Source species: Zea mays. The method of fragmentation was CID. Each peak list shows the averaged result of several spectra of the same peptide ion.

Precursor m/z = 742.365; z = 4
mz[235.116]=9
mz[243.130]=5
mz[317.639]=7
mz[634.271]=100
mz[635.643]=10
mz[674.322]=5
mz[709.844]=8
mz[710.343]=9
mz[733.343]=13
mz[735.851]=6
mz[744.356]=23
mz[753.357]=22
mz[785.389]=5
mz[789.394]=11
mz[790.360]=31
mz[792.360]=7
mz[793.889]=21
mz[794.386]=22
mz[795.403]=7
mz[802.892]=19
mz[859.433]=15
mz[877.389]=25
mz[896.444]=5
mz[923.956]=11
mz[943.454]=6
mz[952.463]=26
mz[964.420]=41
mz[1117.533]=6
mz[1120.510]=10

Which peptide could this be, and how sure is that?
HPSVGAFVTHAGWASVLEGVSSGVPMAC[Carbamidomethyl]R
Probability: 99%

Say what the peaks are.
634.271 (y5), 964.420 (y9), 790.360 (y7), 952.463 (b19²⁺), 877.389 (y8), 744.356 (b15-H2O²⁺), 753.357 (b15²⁺), 794.386 (b16-H2O²⁺ iso1), 793.889 (b16-H2O²⁺), 802.892 (b16²⁺), 859.433 (b17²⁺), 733.343 (y6), 923.956 (b18²⁺), 1120.510 (y11), 235.116 (b2), 710.343 (b14²⁺ iso1), 709.844 (b14²⁺), 795.403 (b8), 317.639 (y5²⁺), 1117.533 (b23²⁺), 943.454 (b19-H2O²⁺), 674.322 (b13²⁺), 243.130 (int(LE)), 896.444 (b9)